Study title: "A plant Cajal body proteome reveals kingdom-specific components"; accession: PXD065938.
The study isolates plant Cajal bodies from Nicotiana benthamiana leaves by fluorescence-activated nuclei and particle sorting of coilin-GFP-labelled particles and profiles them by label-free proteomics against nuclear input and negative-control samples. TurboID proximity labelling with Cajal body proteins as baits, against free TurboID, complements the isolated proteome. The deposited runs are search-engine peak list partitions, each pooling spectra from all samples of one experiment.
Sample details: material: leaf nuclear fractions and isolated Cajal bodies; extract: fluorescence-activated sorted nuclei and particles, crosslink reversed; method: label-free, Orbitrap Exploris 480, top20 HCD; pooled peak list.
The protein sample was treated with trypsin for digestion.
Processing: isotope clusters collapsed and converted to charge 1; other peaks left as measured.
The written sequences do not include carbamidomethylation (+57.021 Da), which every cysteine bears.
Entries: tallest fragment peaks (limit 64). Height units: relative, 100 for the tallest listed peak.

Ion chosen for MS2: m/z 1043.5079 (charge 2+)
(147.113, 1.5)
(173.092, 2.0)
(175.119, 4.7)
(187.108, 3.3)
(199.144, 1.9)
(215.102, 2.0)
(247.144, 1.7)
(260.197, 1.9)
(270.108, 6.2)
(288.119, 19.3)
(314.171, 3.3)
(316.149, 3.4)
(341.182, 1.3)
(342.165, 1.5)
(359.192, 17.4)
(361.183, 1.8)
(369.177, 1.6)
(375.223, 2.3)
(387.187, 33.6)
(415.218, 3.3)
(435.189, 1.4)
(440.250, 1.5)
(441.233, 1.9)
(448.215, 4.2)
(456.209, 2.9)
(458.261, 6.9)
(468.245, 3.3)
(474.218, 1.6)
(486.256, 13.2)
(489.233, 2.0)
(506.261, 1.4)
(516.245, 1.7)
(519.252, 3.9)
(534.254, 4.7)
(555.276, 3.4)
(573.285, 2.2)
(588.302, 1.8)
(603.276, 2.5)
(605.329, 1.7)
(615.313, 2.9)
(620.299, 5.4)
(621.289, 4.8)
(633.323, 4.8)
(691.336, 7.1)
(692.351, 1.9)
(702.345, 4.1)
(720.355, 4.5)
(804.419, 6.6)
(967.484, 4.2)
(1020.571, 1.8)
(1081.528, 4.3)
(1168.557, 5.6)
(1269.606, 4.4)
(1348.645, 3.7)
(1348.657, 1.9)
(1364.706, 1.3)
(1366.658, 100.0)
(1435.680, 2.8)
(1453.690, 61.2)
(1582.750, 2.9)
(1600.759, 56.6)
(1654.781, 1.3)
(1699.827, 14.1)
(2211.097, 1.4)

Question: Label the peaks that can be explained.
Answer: y1 +R = 175.119, y3 +AD = 361.183, y4 +S = 448.215, y5 +A = 519.252, y6 +T = 620.299, y7 +A = 691.336, y8 +L = 804.419, y9 +Y = 967.484, y10 +N = 1081.528, y11 +S = 1168.557, y12 +T = 1269.606, y13 +P = 1366.658, y14 +S = 1453.690, y15 +F = 1600.759, y16 +V = 1699.827, b2 +AT = 173.092, b3 +D = 288.119, b4 +V = 387.187, b5 +V = 486.256, b6 +F = 633.323, b7 +S = 720.355, y6-NH3 = 603.276, y13-H2O = 1348.645, y14-H2O = 1435.680, y15-H2O = 1582.750, b3-H2O = 270.108, b4-H2O = 369.177, b5-H2O = 468.245, b6-H2O = 615.313, b7-H2O = 702.345, a4 = 359.192, a5 = 458.261, a6 = 605.329, int(DV-CO) = 187.108, int(VV) = 199.144, int(DV) = 215.102, int(VF) = 247.144, int(DVV) = 314.171, int(TDV) = 316.149, int(TDVV) = 415.218

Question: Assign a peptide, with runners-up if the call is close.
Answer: ATDVVFSPTSNYLATASADR 0.99

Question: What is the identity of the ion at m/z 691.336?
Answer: m/z: 691.336 | Ion: y7 | Description: the last 7 residues (ATASADR), charge 1+

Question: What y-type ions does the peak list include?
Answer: y1, y3, y4, y5, y6, y7, y8, y9, y10, y11, y12, y13, y14, y15 and y16.